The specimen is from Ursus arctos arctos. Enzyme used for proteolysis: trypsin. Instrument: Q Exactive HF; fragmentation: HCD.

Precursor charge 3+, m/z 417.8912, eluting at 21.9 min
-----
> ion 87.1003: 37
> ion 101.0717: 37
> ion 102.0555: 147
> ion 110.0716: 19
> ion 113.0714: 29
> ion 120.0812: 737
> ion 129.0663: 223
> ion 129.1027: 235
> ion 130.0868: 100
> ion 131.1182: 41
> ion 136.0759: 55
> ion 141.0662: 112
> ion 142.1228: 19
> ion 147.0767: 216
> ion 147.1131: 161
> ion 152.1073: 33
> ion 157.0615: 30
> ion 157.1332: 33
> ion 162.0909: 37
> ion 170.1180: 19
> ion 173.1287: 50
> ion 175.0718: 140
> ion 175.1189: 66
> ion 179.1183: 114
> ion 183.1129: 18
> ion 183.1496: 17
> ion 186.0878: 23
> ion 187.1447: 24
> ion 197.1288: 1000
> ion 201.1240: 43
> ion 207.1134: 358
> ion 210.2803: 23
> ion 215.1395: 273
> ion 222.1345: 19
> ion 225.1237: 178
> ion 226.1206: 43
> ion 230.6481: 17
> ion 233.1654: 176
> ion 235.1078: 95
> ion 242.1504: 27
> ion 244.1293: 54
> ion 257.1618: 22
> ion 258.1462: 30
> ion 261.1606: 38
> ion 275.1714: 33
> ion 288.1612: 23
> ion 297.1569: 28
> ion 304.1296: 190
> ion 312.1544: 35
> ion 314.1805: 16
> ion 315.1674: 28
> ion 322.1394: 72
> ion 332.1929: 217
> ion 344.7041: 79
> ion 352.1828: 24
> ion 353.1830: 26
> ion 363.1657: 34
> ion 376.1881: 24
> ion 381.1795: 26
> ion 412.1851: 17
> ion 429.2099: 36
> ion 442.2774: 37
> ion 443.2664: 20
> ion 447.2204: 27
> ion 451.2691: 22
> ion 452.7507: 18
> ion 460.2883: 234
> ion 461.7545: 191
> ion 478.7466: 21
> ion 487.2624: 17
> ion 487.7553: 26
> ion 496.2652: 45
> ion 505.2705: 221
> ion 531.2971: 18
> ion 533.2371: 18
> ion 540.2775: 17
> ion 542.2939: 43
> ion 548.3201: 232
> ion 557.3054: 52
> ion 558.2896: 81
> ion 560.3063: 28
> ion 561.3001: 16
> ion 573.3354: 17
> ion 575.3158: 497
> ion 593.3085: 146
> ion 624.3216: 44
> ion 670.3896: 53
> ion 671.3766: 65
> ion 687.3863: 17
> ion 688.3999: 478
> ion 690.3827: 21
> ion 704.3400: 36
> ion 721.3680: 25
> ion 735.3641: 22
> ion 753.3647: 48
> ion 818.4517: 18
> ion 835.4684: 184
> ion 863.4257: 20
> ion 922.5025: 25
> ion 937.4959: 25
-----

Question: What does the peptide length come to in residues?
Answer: It contains 11 residues.

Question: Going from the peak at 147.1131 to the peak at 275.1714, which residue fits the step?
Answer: A gap of 128.0583 fits glutamine (Q), residue mass 128.0586.

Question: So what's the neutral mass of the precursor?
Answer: The neutral mass is 1250.652 Da, from (m/z − 1.00728) × 3.

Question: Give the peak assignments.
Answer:
| m/z | ion |
|---|---|
| 147.1131 | y1 |
| 275.1714 | y2 |
| 332.1929 | y3 |
| 460.2883 | y4 |
| 230.6481 | y4^2+ |
| 575.3158 | y5 |
| 288.1612 | y5^2+ |
| 688.3999 | y6 |
| 344.7041 | y6^2+ |
| 835.4684 | y7 |
| 922.5025 | y8 |
| 461.7545 | y8^2+ |
| 505.2705 | y9^2+ |
| 129.1027 | y1-H2O |
| 130.0868 | y1-NH3 |
| 257.1618 | y2-H2O |
| 258.1462 | y2-NH3 |
| 314.1805 | y3-H2O |
| 315.1674 | y3-NH3 |
| 442.2774 | y4-H2O |
| 443.2664 | y4-NH3 |
| 222.1345 | y4-NH3^2+ |
| 557.3054 | y5-H2O |
| 558.2896 | y5-NH3 |
| 670.3896 | y6-H2O |
| 671.3766 | y6-NH3 |
| 452.7507 | y8-H2O^2+ |
| 496.2652 | y9-H2O^2+ |
| 225.1237 | b2-H2O |
| 312.1544 | b3-H2O |
| 102.0555 | a1 |
| 215.1395 | a2 |
| 147.0767 | int(SS-CO) |
| 157.0615 | int(SS-H2O) |
| 173.1287 | int(LS-CO) |
| 175.0718 | int(SS) |
| 183.1129 | int(LS-H2O) |
| 186.0878 | int(GQ) |
| 201.1240 | int(LS) |
| 207.1134 | int(SF-CO) |
| 233.1654 | int(FI-CO) |
| 235.1078 | int(SF) |
| 244.1293 | int(DK) |
| 261.1606 | int(FI) |
| 304.1296 | int(SSF-H2O) |
| 322.1394 | int(SSF) |
| 376.1881 | int(FID) |
| 429.2099 | int(DKGQ) |
| 101.0717 | imm. Q |
| 120.0812 | imm. F |

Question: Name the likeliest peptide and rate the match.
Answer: ELSSFIDKGQK
Posterior probability: 99%

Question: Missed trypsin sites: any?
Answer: The enzyme failed to cut after K8, giving a count of 1.